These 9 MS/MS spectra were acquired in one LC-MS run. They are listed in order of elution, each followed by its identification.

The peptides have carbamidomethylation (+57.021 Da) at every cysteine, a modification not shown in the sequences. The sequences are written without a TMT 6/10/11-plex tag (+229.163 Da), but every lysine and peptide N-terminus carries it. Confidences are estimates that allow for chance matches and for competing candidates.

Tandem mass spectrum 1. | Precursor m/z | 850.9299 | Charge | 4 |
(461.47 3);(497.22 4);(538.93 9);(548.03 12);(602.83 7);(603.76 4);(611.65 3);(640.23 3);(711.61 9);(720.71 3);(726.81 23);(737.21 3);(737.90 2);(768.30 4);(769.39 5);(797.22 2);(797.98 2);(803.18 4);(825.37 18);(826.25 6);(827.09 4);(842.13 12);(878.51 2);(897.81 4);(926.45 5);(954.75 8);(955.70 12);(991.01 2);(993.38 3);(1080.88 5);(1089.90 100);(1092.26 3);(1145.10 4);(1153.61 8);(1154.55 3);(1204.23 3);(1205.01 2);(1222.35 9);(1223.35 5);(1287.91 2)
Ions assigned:
- 548.03: b11^2
- 640.23: b5
- 711.61: b6
- 726.81: y23^3
- 768.30: b7
- 825.37: b8
- 826.25: b8 isotope
- 897.81: y18^2
- 926.45: y19^2
- 993.38: b10
- 1089.90: y23^2
- 1153.61: y24^2
- 1204.23: y25^2
- 1222.35: b12
- 1223.35: b12 isotope
Call: AGPNAAGGPATQPTAGGGSGSGSASGSASSGERPK at M+1
ID confidence: strong
Intensity explained: 66%; Source protein: Kinesin-like protein KIF3C (Kif3c, O35066); Protein's organism: Mus musculus

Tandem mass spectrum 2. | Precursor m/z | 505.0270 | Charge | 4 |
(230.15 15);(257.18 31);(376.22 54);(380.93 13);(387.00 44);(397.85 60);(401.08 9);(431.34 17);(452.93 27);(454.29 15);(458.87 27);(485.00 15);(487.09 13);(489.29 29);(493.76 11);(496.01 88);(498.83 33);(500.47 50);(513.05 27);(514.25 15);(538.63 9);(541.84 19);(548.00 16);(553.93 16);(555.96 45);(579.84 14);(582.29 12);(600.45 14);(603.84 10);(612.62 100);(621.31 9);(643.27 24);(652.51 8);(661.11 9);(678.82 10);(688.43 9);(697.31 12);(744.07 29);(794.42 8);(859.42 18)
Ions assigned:
- 257.18: y2^2
- 376.22: y1
- 387.00: y8^3
- 397.85: y5^2
- 401.08: b2
- 454.29: y6^2
- 498.83: b7^2
- 500.47: parent-18^4
- 555.96: b8^2
- 579.84: y8^2
- 582.29: y3-18
- 600.45: y3
- 612.62: b9^2
- 643.27: b4
- 661.11: b10^2
- 678.82: y10-18^2
- 697.31: y4
- 794.42: y5
- 859.42: b6
Call: GNIETN[+0.9840]HNLPPSHK
ID confidence: strong
Intensity explained: 57%

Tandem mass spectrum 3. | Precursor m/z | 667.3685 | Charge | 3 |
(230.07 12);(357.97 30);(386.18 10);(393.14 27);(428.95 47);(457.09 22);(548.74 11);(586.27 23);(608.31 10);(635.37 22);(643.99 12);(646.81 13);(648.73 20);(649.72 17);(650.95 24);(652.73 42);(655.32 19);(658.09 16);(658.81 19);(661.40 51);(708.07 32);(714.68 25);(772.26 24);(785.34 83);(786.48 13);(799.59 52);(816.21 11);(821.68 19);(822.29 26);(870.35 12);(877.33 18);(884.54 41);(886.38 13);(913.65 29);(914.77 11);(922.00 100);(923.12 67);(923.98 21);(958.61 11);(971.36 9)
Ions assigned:
- 386.18: y4
- 457.09: b2
- 586.27: b3
- 608.31: y11^2
- 643.99: y12^2
- 661.40: parent-18^3
- 708.07: y13^2
- 772.26: y14^2
- 785.34: b5
- 786.48: b5 isotope
- 816.21: y7
- 822.29: y15^2
- 884.54: b6
- 913.65: b15^2
Call: QVEQAVQTAPYR[+14.0157]GGPR
ID confidence: strong
Intensity explained: 36%; Source protein: Protein bassoon (Bsn, O88737); Protein's organism: Mus musculus

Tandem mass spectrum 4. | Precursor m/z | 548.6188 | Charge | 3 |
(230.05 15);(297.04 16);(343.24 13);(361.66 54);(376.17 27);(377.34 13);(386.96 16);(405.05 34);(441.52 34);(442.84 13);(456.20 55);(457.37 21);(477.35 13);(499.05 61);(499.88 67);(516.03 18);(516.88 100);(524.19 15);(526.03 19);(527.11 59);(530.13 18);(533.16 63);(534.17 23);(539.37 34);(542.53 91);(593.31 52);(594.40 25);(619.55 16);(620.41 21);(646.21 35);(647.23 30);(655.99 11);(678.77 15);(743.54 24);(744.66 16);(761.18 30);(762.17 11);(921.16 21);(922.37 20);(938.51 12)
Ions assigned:
- 297.04: b3^2
- 343.24: b1
- 361.66: b4^2
- 405.05: y3
- 441.52: b5^2
- 456.20: b2
- 457.37: b2 isotope
- 499.05: b6^2
- 526.03: y8^2
- 533.16: y4
- 534.17: y4 isotope
- 542.53: parent-18^3
- 593.31: b3
- 646.21: y5
- 761.18: y6
- 762.17: y6 isotope
- 921.16: y7
Call: ILHECDLQTER at M+1
ID confidence: very strong
Intensity explained: 51%

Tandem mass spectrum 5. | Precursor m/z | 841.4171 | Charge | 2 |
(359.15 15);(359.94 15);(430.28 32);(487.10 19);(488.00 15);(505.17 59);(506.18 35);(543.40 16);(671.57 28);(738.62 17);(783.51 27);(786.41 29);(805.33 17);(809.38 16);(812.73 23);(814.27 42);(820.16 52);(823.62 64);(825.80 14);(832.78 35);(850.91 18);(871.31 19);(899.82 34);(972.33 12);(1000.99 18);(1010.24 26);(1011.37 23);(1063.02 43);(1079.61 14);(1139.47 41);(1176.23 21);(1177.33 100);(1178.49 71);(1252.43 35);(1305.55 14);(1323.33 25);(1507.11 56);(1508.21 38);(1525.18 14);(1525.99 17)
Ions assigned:
- 359.15: b1
- 430.28: b2
- 487.10: y4-18
- 505.17: y4
- 543.40: b3
- 671.57: b4
- 783.51: y6
- 786.41: b5
- 832.78: parent-18^2
- 1139.47: y9
- 1252.43: y10
- 1305.55: b9
- 1323.33: y11
Call: EALQN[+0.9840]IYDQSDR
ID confidence: strong
Could also be: EALQ[+0.9840]NIYDQSDR, very weak
Intensity explained: 31%; Source protein: Dihydropyrimidinase-related protein 2 (Dpysl2, A0AAQ4VMY7); Protein's organism: Mus musculus

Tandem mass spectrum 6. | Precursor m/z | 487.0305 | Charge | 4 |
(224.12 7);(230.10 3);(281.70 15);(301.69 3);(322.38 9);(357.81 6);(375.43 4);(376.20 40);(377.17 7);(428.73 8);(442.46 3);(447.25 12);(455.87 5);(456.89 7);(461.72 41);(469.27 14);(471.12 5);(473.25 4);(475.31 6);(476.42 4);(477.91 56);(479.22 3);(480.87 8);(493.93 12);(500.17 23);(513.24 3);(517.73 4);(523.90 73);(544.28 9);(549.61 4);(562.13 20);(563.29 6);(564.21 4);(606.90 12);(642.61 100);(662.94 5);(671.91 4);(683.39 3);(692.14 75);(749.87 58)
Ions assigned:
- 281.70: y3^2
- 376.20: y1
- 377.17: y1 isotope
- 447.25: y2
- 471.12: b2-18
- 500.17: b7^2
- 544.28: y3-18
- 562.13: y3
- 563.29: y3 isotope
- 606.90: b9^2
- 642.61: b10^2
- 671.91: y11^2
- 692.14: b11^2
- 749.87: b12^2
Call: QMLTASHTLAVDAK at M+1
ID confidence: very strong
Intensity explained: 56%

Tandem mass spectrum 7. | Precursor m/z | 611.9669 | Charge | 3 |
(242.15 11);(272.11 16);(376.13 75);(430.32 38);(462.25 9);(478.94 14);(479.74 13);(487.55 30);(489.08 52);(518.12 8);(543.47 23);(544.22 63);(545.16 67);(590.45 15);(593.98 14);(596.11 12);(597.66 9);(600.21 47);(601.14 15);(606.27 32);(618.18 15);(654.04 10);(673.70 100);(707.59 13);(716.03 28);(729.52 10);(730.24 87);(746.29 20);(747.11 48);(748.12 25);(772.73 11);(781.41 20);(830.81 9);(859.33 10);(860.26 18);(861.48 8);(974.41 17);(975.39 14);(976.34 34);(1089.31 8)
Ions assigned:
- 272.11: y2
- 430.32: b5^2 or y7^2
- 487.55: y8^2 or b6^2
- 518.12: y4
- 544.22: y9^2 or b7^2
- 716.03: b10^2
- 746.29: b4
- 747.11: y6
- 748.12: y6 isotope
- 781.41: b11^2
- 859.33: b5
- 860.26: y7
- 974.41: y8
Call: NLCEININDDMPR at M+1
ID confidence: very strong
Intensity explained: 32%; Source protein: WD repeat-containing protein 91 (Wdr91, Q7TMQ7); Protein's organism: Mus musculus

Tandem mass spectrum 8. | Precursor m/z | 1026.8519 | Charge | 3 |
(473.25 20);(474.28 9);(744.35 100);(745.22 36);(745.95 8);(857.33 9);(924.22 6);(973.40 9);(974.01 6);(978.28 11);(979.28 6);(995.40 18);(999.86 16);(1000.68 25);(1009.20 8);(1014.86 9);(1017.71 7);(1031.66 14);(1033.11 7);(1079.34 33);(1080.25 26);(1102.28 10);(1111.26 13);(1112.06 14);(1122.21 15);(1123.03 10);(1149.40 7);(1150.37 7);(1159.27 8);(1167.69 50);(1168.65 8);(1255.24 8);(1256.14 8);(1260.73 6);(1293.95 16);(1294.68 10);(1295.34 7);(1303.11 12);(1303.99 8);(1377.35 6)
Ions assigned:
- 473.25: y2
- 744.35: y5
- 745.22: y5 isotope
- 857.33: y6
- 978.28: b8
- 979.28: b8 isotope
- 999.86: y17^2
- 1079.34: b9
- 1080.25: b9 isotope
- 1111.26: b20^2
- 1167.69: b21^2
- 1293.95: b24-18^2
- 1303.11: b24^2
- 1377.35: b12
Call: DSVDSGSTTPNSPVSESALCIPSSPK at M+1
ID confidence: strong
Intensity explained: 59%

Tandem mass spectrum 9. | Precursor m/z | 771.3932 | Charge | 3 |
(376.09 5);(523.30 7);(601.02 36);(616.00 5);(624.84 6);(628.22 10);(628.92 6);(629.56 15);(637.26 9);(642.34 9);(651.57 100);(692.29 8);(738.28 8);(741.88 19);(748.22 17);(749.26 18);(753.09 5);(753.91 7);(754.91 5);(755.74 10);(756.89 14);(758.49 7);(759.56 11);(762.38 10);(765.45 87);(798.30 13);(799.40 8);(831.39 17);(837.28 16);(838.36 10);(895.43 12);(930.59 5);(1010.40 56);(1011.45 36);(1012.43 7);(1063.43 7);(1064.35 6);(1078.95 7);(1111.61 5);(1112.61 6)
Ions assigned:
- 376.09: y1
- 601.02: b9^2
- 624.84: y9^2
- 642.34: b10-18^2
- 651.57: b10^2 or y4
- 692.29: b4-17
- 748.22: b5-18 or b12-18^2
- 749.26: b5-17
- 798.30: y5
- 799.40: y5 isotope
- 837.28: b6
- 838.36: b6 isotope
- 1010.40: y7
- 1011.45: y7 isotope
- 1063.43: b8
- 1111.61: y8
Call: SNMFGAPEHTPDFGAFK at M+1
ID confidence: very strong
Intensity explained: 54%; Source protein: Mitochondrial protein C2orf69 homolog (Q9D9H8); Protein's organism: Mus musculus

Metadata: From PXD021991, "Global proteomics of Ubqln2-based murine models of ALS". The study covers Homo sapiens and Mus musculus. Urea lysis, reduction/alkylation, methanol-chloroform precipitation, LysC/trypsin digestion, TMT10-plex labelling, basic-pH reversed-phase fractionation (12 fractions), nanoLC C18 with SPS-MS3 on an Orbitrap Fusion. Conditions of this sample: material: hippocampus; tmt channels: Ubqln2 knockout and wild type littermates mixed; method: TMT10-plex SPS-MS3, Orbitrap Fusion; fraction: 12. The digesting enzyme was trypsin. Note that fragmentation was by CID. Low-resolution MS/MS; allow 0.5 m/z on fragment masses.